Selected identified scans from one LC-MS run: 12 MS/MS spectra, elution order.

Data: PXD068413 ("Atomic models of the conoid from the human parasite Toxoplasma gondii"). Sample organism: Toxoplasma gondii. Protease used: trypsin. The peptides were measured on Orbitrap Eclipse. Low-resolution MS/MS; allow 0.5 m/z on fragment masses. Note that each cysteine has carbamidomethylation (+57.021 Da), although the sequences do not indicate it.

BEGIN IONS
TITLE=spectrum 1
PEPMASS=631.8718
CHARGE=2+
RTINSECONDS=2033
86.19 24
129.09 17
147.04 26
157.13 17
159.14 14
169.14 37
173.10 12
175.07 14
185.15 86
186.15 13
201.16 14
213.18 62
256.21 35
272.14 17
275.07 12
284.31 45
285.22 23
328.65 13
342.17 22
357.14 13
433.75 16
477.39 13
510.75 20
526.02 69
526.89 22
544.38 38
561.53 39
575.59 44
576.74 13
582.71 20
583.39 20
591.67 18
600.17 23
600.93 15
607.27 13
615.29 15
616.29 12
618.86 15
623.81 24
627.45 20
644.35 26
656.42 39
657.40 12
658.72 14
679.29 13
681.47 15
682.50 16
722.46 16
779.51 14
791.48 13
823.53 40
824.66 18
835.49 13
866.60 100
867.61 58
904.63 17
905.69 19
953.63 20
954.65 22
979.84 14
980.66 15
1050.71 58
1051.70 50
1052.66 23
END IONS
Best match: IVALNAHHFLK
P(correct): 99%
PTMs: none; Bond coverage: 7 of 10
What each peak is: 147.04 [y1] | 544.38 [y4] | 681.47 [y5] | 866.60 [y7] | 979.84 [y8] | 1050.71 [y9] | 526.02 [y9++] | 575.59 [y10++] | 213.18 [b2] | 284.31 [b3] | 129.09 [y1-H2O] | 185.15 [a2] | 256.21 [a3] | 867.61 [y7 isotope]

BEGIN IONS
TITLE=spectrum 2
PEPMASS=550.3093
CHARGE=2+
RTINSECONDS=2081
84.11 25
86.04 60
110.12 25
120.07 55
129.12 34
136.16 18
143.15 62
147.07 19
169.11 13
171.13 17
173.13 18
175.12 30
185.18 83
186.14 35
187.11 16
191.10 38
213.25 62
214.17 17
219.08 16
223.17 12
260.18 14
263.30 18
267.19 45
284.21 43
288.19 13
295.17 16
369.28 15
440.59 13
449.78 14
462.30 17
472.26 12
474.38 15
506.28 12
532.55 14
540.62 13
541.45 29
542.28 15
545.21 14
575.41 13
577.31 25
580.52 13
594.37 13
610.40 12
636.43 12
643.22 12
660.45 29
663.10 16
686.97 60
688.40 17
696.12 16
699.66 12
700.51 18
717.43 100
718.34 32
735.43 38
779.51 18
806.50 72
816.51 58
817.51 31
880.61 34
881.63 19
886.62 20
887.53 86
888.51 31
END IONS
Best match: LVAVGGEGEIR
P(correct): 99%
PTMs: none; Bond coverage: 7 of 10
What each peak is: 175.12 [y1] | 288.19 [y2] | 474.38 [y4] | 660.45 [y6] | 717.43 [y7] | 816.51 [y8] | 887.53 [y9] | 213.25 [b2] | 284.21 [b3] | 185.18 [a2] | 541.45 [precursor-H2O++] | 718.34 [y7 isotope] | 817.51 [y8 isotope] | 888.51 [y9 isotope]

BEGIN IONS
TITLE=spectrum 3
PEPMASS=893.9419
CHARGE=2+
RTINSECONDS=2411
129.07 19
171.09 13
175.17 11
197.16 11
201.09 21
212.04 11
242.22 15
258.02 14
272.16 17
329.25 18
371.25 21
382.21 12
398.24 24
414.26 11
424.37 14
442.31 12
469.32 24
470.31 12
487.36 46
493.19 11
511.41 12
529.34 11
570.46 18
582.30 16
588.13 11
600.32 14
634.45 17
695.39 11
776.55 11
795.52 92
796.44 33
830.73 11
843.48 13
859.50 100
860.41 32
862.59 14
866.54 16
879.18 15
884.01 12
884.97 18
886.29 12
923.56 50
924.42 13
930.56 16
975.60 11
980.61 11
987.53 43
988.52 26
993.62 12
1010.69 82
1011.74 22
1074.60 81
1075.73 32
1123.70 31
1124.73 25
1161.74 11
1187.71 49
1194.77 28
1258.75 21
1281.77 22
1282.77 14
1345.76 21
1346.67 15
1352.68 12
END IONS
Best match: LGAEASALSGAPGAM[+15.9949]PTNR
P(correct): 99%
PTMs: oxidation on M15; Bond coverage: 13 of 18
What each peak is: 175.17 [y1] | 487.36 [y4] | 634.45 [y5] | 859.50 [y8] | 930.56 [y9] | 987.53 [y10] | 1074.60 [y11] | 1187.71 [y12] | 1258.75 [y13] | 1345.76 [y14] | 171.09 [b2] | 242.22 [b3] | 371.25 [b4] | 442.31 [b5] | 529.34 [b6] | 600.32 [b7] | 469.32 [y4-H2O] | 424.37 [b5-H2O] | 511.41 [b6-H2O] | 582.30 [b7-H2O] | 695.39 [b8-H2O] | 414.26 [a5] | 884.97 [precursor-H2O++] | 860.41 [y8 isotope] | 988.52 [y10 isotope] | 1075.73 [y11 isotope] | 1346.67 [y14 isotope]

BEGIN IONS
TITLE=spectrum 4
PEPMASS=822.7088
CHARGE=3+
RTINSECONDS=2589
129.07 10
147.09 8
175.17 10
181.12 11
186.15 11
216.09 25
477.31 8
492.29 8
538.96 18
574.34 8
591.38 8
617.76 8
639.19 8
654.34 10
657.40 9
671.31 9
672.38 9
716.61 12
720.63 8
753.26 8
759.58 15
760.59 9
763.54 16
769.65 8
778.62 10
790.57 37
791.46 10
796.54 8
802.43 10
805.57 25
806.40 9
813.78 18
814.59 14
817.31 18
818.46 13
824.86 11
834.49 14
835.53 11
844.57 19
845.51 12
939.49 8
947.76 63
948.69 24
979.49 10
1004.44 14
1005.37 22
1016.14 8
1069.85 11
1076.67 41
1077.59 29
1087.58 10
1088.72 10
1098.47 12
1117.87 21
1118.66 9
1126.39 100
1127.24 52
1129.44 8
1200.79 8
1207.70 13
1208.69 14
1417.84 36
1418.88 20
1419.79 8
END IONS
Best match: SQGGENPQNHPIMPSEAAEYGPR
P(correct): 99%
PTMs: none; Bond coverage: 11 of 22
What each peak is: 175.17 [y1] | 492.29 [y4] | 763.54 [y7] | 979.49 [y9] | 1076.67 [y10] | 538.96 [y10++] | 1207.70 [y11] | 1417.84 [y13] | 947.76 [y17++] | 1126.39 [y21++] | 216.09 [b2] | 1069.85 [b20++] | 1098.47 [b21++] | 1077.59 [y10 isotope] | 1418.88 [y13 isotope]

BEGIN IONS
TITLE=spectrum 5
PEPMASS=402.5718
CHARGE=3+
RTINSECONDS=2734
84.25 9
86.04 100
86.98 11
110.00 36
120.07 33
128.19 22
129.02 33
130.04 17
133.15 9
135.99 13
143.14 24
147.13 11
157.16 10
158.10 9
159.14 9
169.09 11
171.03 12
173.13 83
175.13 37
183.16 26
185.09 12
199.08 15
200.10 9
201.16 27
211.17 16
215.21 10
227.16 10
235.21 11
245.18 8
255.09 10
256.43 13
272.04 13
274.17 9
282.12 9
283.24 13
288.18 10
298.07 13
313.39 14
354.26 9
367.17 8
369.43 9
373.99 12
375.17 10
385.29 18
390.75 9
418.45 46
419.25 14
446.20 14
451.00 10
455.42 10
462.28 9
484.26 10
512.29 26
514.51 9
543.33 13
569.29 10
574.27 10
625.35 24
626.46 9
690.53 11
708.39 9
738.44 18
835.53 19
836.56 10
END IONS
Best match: SLVAPLLHAER
P(correct): 99%
PTMs: none; Bond coverage: 6 of 10
What each peak is: 175.13 [y1] | 512.29 [y4] | 625.35 [y5] | 313.39 [y5++] | 738.44 [y6] | 835.53 [y7] | 418.45 [y7++] | 201.16 [b2] | 157.16 [y1-H2O] | 183.16 [b2-H2O] | 173.13 [a2] | 86.04 [imm. L/I] | 110.00 [imm. H] | 626.46 [y5 isotope] | 836.56 [y7 isotope]

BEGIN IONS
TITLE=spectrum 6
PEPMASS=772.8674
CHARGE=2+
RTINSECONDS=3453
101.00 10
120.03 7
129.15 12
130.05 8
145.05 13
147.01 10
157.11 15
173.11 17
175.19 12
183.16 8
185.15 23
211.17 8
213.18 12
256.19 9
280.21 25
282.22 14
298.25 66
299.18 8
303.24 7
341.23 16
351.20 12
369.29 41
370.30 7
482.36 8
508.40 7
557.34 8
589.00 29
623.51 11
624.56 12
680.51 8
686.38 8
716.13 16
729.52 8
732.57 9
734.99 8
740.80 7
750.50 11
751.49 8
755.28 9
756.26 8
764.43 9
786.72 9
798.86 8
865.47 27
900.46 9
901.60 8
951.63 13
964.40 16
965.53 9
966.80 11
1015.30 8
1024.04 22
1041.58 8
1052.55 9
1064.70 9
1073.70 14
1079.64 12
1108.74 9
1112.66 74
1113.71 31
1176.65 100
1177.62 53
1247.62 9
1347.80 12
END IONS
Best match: SPLAPDVDIEDM[+15.9949]AR
P(correct): 99%
PTMs: oxidation on M12; Bond coverage: 10 of 13
What each peak is: 175.19 [y1] | 508.40 [y4] | 750.50 [y6] | 865.47 [y7] | 964.40 [y8] | 1079.64 [y9] | 1176.65 [y10] | 589.00 [y10++] | 1247.62 [y11] | 624.56 [y11++] | 729.52 [y13++] | 185.15 [b2] | 298.25 [b3] | 369.29 [b4] | 680.51 [b7] | 280.21 [b3-H2O] | 351.20 [b4-H2O] | 157.11 [a2] | 341.23 [a4] | 370.30 [b4 isotope] | 965.53 [y8 isotope] | 1177.62 [y10 isotope]

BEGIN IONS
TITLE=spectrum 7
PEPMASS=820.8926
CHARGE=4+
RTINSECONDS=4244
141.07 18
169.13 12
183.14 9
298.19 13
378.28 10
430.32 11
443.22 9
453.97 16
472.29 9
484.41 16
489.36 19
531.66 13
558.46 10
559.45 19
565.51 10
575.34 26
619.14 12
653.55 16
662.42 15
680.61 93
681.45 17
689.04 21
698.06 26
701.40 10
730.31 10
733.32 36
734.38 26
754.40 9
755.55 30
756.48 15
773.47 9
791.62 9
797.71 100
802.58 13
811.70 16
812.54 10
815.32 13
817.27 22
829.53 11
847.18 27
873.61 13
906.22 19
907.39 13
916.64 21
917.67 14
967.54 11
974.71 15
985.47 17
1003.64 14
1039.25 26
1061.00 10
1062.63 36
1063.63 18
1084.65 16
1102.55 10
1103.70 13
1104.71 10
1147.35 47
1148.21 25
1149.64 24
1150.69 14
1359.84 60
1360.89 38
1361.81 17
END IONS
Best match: SRPELHDAAMQSAIQGLSGSDGAMDPVGAHFK
P(correct): 90%
PTMs: none; Bond coverage: 9 of 31
What each peak is: 559.45 [y5] | 755.55 [y7] | 378.28 [y7++] | 453.97 [b8++] | 489.36 [b9++] | 619.14 [b11++] | 662.42 [b12++] | 698.06 [b13++] | 754.40 [b14++] | 847.18 [b16++] | 484.41 [y4-H2O] | 653.55 [y20+++ or b12-H2O++] | 756.48 [y7 isotope]

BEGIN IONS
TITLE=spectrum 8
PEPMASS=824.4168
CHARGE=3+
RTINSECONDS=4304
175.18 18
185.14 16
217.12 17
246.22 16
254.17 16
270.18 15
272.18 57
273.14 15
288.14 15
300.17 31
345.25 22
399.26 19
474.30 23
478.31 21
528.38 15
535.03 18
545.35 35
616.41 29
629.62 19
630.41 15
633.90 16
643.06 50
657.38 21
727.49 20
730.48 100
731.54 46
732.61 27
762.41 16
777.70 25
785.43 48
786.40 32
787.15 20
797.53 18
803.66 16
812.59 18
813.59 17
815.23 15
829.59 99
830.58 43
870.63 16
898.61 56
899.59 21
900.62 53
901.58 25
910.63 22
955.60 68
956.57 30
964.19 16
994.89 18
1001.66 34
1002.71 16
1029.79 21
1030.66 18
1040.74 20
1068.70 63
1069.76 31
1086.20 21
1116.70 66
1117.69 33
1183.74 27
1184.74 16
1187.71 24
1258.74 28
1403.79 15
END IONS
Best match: RELEEQLGIDTADTAVNAAEVAR
P(correct): 99%
PTMs: none; Bond coverage: 20 of 22
What each peak is: 175.18 [y1] | 246.22 [y2] | 345.25 [y3] | 474.30 [y4] | 545.35 [y5] | 616.41 [y6] | 730.48 [y7] | 829.59 [y8] | 900.62 [y9] | 1001.66 [y10] | 1116.70 [y11] | 1187.71 [y12] | 1403.79 [y14] | 399.26 [b3] | 528.38 [b4] | 657.38 [b5] | 785.43 [b6] | 898.61 [b7] | 955.60 [b8] | 478.31 [b8++] | 1068.70 [b9] | 535.03 [b9++] | 1183.74 [b10] | 643.06 [b11++] | 812.59 [y8-NH3] | 633.90 [b11-H2O++] | 777.70 [b14-H2O++] | 870.63 [a7] | 731.54 [y7 isotope] | 830.58 [y8 isotope] | 899.59 [b7 isotope] | 901.58 [y9 isotope] | 956.57 [b8 isotope] | 1002.71 [y10 isotope] | 1069.76 [b9 isotope] | 1117.69 [y11 isotope] | 1184.74 [b10 isotope]

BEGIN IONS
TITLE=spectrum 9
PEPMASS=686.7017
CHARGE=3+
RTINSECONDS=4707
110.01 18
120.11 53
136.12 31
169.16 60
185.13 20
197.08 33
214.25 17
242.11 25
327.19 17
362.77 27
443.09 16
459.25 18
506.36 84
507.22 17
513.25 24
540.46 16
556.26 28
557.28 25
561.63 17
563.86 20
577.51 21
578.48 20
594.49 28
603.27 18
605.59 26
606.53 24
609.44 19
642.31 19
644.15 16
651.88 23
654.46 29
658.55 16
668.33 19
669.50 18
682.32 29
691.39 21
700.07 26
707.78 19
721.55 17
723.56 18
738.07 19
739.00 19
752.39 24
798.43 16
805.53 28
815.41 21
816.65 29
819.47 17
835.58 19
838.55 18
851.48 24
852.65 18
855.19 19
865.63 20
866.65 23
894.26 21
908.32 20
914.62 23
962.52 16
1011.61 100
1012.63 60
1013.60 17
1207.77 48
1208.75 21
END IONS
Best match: LQADQPVVPVPVYQDVYK
P(correct): 90%
PTMs: none; Bond coverage: 7 of 17
What each peak is: 815.41 [y6] | 914.62 [y7] | 1011.61 [y8] | 1207.77 [y10] | 242.11 [b2] | 556.26 [b5] | 752.39 [b7] | 851.48 [b8] | 798.43 [y6-NH3] | 563.86 [b11-H2O++] | 214.25 [a2] | 506.36 [y8++ or y4-H2O] | 136.12 [imm. Y] | 1012.63 [y8 isotope] | 1208.75 [y10 isotope]

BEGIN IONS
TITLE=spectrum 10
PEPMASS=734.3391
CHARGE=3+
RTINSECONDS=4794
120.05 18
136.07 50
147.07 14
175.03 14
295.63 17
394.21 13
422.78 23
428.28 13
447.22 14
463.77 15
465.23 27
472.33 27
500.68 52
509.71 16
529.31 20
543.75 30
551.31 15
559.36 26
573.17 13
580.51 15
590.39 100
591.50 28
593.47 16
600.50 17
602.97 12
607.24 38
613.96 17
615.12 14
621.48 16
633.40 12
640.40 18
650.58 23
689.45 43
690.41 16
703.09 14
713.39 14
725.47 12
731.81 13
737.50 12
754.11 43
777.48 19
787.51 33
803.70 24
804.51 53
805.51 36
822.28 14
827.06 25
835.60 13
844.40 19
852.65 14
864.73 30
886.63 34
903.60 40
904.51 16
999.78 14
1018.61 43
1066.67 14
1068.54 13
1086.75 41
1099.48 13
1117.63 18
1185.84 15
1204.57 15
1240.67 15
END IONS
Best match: M[+15.9949]GEICPGTVSSYVDVPNFGR
P(correct): 90%
PTMs: oxidation on M1; Bond coverage: 8 of 19
What each peak is: 590.39 [y5] | 689.45 [y6] | 804.51 [y7] | 903.60 [y8] | 1066.67 [y9] | 1240.67 [y11] | 447.22 [b4] | 607.24 [b5] | 1018.61 [y19-H2O++] | 844.40 [b8-H2O] | 559.36 [b11-H2O++] | 136.07 [imm. Y] | 591.50 [y5 isotope] | 690.41 [y6 isotope] | 904.51 [y8 isotope]

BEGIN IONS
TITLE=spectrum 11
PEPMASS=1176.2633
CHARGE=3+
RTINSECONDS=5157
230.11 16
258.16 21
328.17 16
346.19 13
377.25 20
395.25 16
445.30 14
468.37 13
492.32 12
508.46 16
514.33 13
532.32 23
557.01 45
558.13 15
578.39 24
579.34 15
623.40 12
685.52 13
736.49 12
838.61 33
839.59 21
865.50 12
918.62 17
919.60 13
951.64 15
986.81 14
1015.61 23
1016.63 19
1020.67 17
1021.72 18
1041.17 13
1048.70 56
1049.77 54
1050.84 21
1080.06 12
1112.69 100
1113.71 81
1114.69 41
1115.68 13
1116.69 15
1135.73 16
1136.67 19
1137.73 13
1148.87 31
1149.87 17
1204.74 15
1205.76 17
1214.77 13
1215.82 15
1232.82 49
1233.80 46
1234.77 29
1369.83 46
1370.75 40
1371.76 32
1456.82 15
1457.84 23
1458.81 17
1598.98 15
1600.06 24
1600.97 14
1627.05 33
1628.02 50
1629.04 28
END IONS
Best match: RPQPVPYPLPSPPSLPTM[+15.9949]VSPCPPPEAMIETK
P(correct): 90%
PTMs: oxidation on M18; Bond coverage: 13 of 31
What each peak is: 377.25 [y3] | 918.62 [y8] | 1015.61 [y9] | 508.46 [y9++] | 1112.69 [y10] | 557.01 [y10++] | 1369.83 [y12] | 685.52 [y12++] | 1456.82 [y13] | 578.39 [b5] | 838.61 [b7] | 468.37 [b8++] | 1048.70 [b9] | 1232.82 [b11] | 1627.05 [b15] | 986.81 [b18++] | 1080.06 [b20++] | 1214.77 [b11-H2O] | 1215.82 [b11-NH3] | 1020.67 [a9] | 1598.98 [a15] | 839.59 [b7 isotope] | 1113.71 [y10 isotope] | 1233.80 [b11 isotope] | 1370.75 [y12 isotope]

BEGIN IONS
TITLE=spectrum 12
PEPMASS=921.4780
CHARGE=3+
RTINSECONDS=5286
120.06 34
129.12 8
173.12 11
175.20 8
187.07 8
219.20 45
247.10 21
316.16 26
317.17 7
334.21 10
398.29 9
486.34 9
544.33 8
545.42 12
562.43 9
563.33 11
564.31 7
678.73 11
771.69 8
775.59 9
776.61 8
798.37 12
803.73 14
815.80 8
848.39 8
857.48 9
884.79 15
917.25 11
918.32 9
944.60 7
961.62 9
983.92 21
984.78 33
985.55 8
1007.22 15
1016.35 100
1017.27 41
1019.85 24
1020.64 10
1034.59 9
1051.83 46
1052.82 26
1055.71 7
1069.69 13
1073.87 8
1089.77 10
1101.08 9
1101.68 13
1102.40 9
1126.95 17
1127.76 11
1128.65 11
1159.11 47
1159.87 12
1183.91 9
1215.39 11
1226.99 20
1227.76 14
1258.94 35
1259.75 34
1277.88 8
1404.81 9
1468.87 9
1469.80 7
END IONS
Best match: FVSLDVAPTGGIHGGIISNYM[+15.9949]LELSR
P(correct): 90%
PTMs: oxidation on M21; Bond coverage: 11 of 25
What each peak is: 175.20 [y1] | 1128.65 [y9] | 1468.87 [y13] | 803.73 [y14++] | 917.25 [y17++] | 1016.35 [y19++] | 1051.83 [y20++] | 1101.08 [y21++] | 1215.39 [y23++] | 1258.94 [y24++] | 247.10 [b2] | 334.21 [b3] | 562.43 [b5] | 1073.87 [b21++] | 486.34 [y4-H2O] | 1007.22 [y19-H2O++] | 316.16 [b3-H2O] | 544.33 [b5-H2O] | 219.20 [a2] | 120.06 [imm. F] | 1469.80 [y13 isotope]